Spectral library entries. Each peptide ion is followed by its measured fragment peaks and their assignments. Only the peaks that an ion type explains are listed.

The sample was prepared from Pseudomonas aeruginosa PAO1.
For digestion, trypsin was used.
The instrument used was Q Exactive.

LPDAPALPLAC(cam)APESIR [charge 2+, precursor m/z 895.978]
141.102 2 int(AP-CO)
169.097 9 int(AP)
175.118 3 y1
183.149 5 a2
211.144 4 b2
213.086 8 int(PD)
240.133 2 int(APA)
282.181 11 int(PAL)
284.123 20 int(PDA)
308.160 1 b3-H2O
326.170 13 b3
353.217 2 int(APAL)
355.160 2 int(DAPA)
369.212 11 a4
375.234 3 y3
381.176 1 int(PDAP)
395.266 4 int(ALPL)
397.207 15 b4
452.212 5 int(PDAPA)
466.268 2 a5
476.250 2 b5-H2O
494.259 2 b5
537.302 7 a6
547.283 3 b6-H2O
557.290 6 y10^2
565.297 18 b6
584.304 1 y5-NH3
601.331 7 y5
613.831 2 y11^2
650.386 11 a7
672.365 3 y6
678.380 11 b7
697.878 4 y13^2
832.398 7 y7
839.433 2 y16^2
839.936 2 y16^2 M+1
903.433 9 y8
1016.512 4 y9
1096.549 2 y10-NH3
1113.570 100 y10
1226.655 10 y11
1297.688 7 y12
1394.744 40 y13
1465.775 3 y14
1580.813 6 y15
Confidence in the match: 0.99

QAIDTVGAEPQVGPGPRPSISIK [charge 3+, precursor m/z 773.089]
172.108 10 a2
182.092 9 b2-H2O
200.103 29 b2
258.108 29 int(GAE)
296.161 9 b3-NH3
313.186 22 b3
410.203 9 b4-H2O
512.237 16 b5-NH3
610.326 7 b6-H2O
716.922 78 y14^2
756.390 9 b8
767.083 27 precursor-H2O^3
781.437 10 y15^2
816.956 21 y16^2
845.467 100 y17^2
895.004 22 y18^2
945.525 17 y19^2
1003.035 33 y20^2
1051.624 21 y10
1059.583 28 y21^2
1108.652 45 y11
1207.717 8 y12
1432.821 28 y14
Confidence in the match: 0.99